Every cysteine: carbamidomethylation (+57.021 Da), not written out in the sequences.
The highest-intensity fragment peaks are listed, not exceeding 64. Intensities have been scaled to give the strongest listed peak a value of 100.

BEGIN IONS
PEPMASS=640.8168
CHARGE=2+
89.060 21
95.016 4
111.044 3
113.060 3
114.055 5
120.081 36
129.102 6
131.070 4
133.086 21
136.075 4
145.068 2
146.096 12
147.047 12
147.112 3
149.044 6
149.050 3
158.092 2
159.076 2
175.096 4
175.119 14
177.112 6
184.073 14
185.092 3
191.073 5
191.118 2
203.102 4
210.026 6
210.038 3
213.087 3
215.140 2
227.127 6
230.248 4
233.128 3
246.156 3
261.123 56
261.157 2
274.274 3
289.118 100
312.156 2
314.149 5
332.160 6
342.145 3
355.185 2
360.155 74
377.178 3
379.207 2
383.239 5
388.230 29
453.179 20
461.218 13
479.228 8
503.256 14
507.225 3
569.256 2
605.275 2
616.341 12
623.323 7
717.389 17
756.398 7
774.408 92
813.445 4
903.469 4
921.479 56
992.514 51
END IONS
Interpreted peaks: 175.119 y1 +R | 246.156 y2 +A | 388.230 y4 +AA | 503.256 y5 +D | 616.341 y6 +L | 717.389 y7 +T | 774.408 y8 +G | 921.479 y9 +F | 992.514 y10 +A | 289.118 b2 +[Delta:H(2)C(2)]-FD | 360.155 b3 +A | 507.225 b4 +F | 158.092 y1-NH3 | 756.398 y8-H2O | 903.469 y9-H2O | 342.145 b3-H2O | 146.096 a1 | 261.123 a2 | 332.160 a3 | 479.228 a4 | 159.076 int GT | 215.140 int TL | 120.081 Imm-F
Peptide call: [Delta:H(2)C(2)]-FDAFGTLDAAAR
Estimated confidence: moderate, 80%
Neutral mass: 1279.619 Da

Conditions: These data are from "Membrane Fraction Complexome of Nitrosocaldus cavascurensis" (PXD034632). The sample originates from Candidatus Nitrosocaldus cavascurensis. The peptides come from proteins digested with trypsin. MS/MS acquired on Q Exactive HF. Fragment peaks have been charge-reduced to 1+ wherever their charge could be determined.